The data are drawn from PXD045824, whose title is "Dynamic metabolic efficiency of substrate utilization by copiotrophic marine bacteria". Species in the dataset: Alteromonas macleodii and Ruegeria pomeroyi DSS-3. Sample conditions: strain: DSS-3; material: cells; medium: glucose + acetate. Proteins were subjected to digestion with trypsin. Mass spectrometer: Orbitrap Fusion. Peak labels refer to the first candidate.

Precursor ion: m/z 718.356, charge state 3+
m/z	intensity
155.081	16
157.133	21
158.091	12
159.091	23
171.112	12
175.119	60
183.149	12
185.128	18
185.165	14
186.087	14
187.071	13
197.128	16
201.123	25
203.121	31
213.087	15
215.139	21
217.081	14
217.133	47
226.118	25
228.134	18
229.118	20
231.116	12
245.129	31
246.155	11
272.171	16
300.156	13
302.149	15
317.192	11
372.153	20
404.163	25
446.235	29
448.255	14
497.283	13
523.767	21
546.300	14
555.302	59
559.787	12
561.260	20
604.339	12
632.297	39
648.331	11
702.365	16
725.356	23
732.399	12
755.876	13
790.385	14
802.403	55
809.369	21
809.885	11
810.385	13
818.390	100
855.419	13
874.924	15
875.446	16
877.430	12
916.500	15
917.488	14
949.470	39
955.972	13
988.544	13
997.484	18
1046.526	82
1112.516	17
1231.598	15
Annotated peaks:
y1: 175.119
y2: 246.155
y3: 317.192
y4: 446.235
y5: 561.260
y6: 632.297
y8: 802.403
y9: 949.470
y10: 1046.526
y10^2: 523.767
y12: 1231.598
b2: 231.116
b8: 809.369
y1-NH3: 158.091
a2: 203.121
int LAD: 300.156
int PFG: 302.149
Match: MVGSGMFVINAPFGLADEAAR
Est. probability: 99%
PTMs: none
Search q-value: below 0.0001
Protein's organism: Ruegeria pomeroyi
Measured neutral mass: 2152.046 Da